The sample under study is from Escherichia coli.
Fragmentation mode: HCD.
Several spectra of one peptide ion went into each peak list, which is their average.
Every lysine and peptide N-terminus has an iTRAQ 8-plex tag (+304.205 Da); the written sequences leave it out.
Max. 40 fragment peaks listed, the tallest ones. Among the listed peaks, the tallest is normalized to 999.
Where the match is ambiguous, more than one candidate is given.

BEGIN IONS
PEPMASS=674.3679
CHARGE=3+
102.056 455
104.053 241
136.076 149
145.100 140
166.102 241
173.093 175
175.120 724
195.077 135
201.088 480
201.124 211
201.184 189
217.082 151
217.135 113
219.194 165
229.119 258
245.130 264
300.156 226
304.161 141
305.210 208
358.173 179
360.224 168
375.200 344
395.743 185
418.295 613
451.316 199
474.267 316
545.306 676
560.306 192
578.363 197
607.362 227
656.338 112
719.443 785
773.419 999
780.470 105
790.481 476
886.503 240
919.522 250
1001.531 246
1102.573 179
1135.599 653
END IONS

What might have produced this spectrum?
IGMLAETDIVEAVAER 99%

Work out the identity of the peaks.
y1: 175.120
y2: 304.161
y3: 375.200
y4: 474.267
y5: 545.306
y7: 773.419
y8: 886.503
y9: 1001.531
y10: 1102.573
b1: 418.295
b4: 719.443
b5: 790.481
b6: 919.522
b8: 1135.599
y3-NH3: 358.173
y6-H2O: 656.338
a3: 578.363
int(AE-CO): 173.093
int(AE): 201.088
int(DI-CO): 201.124
int(TD): 217.082
int(ML-CO): 217.135
int(DI): 229.119
int(ML): 245.130
int(VEA): 300.156
immonium E: 102.056
immonium M: 104.053
cleaved tag: 305.210

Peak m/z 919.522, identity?
Peak m/z 919.522 -> b6: the first 6 residues (IGMLAE), charge 1+.

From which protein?
Hydroxymethylpyrimidine/phosphomethylpyrimidine kinase (thiD, P76422), residues 78 to 93.

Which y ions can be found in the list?
y1, y2, y3, y4, y5, y7, y8, y9 and y10.

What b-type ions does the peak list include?
b1, b4, b5, b6 and b8.